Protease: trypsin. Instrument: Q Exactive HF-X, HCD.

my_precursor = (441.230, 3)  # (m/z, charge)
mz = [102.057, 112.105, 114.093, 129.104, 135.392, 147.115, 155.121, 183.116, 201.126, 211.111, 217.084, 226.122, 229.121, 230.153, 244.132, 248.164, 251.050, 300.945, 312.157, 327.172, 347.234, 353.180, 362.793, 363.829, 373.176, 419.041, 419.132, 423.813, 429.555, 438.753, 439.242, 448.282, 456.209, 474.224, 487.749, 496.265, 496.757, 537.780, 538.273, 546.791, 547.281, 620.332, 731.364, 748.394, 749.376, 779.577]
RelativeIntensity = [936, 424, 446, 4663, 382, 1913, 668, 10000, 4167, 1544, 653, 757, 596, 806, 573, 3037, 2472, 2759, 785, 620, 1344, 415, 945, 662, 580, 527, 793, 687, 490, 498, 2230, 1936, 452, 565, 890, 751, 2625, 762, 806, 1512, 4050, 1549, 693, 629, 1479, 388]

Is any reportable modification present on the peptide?
Yes, report deamidation on N8.

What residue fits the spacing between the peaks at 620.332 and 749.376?
The gap amounts to 129.044; the matching residue is glutamate (E) at residue mass 129.043.

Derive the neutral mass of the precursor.
First m/z − 1.00728, then × 3: 1320.668 Da.

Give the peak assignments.
102.06 → a1
129.10 → y1-H2O
147.12 → y1
201.13 → a2
211.11 → b2-H2O
217.08 → int(TD)
229.12 → b2
230.15 → y2-H2O
244.13 → int(DK)
248.16 → y2
312.16 → b3-H2O
347.23 → y3
373.18 → int(DKE)
439.24 → y8++
448.28 → y4
474.22 → int(TDKE)
487.75 → y9-H2O++
496.76 → y9++
538.27 → y10-H2O++
547.28 → y10++
620.33 → y6
731.36 → y7-H2O
749.38 → y7

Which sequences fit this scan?
EVTDKEGN[+0.9840]TVTK (0.95)

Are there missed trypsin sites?
1; cleavage was missed after K5.